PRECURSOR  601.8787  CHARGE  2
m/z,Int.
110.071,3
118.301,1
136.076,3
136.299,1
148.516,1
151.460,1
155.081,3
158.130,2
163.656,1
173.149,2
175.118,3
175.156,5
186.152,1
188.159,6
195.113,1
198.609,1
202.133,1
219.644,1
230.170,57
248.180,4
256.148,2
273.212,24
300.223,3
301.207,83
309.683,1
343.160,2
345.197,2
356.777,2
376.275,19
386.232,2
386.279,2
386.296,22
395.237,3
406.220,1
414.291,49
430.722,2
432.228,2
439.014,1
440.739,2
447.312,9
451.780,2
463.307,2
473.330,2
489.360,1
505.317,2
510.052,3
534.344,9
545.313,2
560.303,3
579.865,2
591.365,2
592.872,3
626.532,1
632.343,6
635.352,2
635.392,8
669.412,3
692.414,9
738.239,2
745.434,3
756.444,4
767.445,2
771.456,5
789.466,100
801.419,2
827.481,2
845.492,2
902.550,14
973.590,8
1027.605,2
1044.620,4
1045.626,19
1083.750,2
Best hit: (tmt)-ALPGTSAK(tmt)
Confidence: 0.99
Formula: C48[13C]8H97N11[15N]2O15
Matched intensity: 77%
Bonds covered: 7 of 7
Protein: E3 SUMO-protein ligase RanBP2 (Ranbp2, Q9ERU9)
Residues: 543-550
Taxon: Mus musculus
Neutral mass: 1201.743 Da
Stretches of unproven order: none
Interpreted peaks:
789.466  y6
301.207  b1
230.170  cleaved tag
414.291  b2
273.212  a1
386.296  a2
376.275  y1
902.550  y7
534.344  y3
692.414  y5
447.312  y2
635.392  y4
771.456  y6-H2O
756.444  b6
592.872  p-H2O²⁺
395.237  y6²⁺
669.412  b5
155.081  int PG
386.232  y6-H2O²⁺
343.160  int PGTS
827.481  b7
451.780  y7²⁺
309.683  y4-NH3²⁺

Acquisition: Sample: Mus musculus. The sample: strain: C57BL/6J; genotype: wild type. Digestion was done with trypsin. Acquisition instrument: Orbitrap Fusion Lumos.